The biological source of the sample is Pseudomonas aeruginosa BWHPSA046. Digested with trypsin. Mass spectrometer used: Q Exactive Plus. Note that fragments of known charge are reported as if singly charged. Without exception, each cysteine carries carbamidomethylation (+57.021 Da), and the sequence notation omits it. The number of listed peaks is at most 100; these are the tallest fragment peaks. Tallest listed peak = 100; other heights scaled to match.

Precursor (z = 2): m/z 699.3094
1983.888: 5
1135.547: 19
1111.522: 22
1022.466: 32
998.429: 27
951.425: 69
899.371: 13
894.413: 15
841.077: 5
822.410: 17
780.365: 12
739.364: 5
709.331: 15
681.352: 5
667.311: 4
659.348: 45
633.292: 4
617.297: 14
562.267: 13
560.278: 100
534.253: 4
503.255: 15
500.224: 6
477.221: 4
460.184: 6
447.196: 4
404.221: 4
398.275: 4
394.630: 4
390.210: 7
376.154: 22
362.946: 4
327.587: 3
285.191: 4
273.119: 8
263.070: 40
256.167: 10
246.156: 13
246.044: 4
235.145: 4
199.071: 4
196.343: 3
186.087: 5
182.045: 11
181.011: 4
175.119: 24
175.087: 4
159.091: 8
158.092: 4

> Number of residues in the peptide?
Residues: 14.

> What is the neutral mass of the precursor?
That works out to 1396.604 Da: (m/z − 1.00728) × 2.

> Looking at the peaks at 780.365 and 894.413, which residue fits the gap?
Peak-to-peak difference 114.048; matches asparagine (N), residue mass 114.043.

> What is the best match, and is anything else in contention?
DM(ox)LAGNAFGDAGSR
Chance of being right: 99%
Other contenders: none found

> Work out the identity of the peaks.
158.092: y1-NH3+ | 175.119: y1+ | 186.087: int NA | 199.071: b2-CH4SO+ | 263.070: b2+ | 376.154: b3+ | 390.210: y4+ | 447.196: b4+ | 633.292: y13-NH3++ | 667.311: prec-CH4SO++ | 709.331: y7+ | 780.365: y8+ | 894.413: y9+ | 951.425: y10+ | 1022.466: y11+ | 1135.547: y12+

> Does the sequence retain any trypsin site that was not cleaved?
No missed cleavages.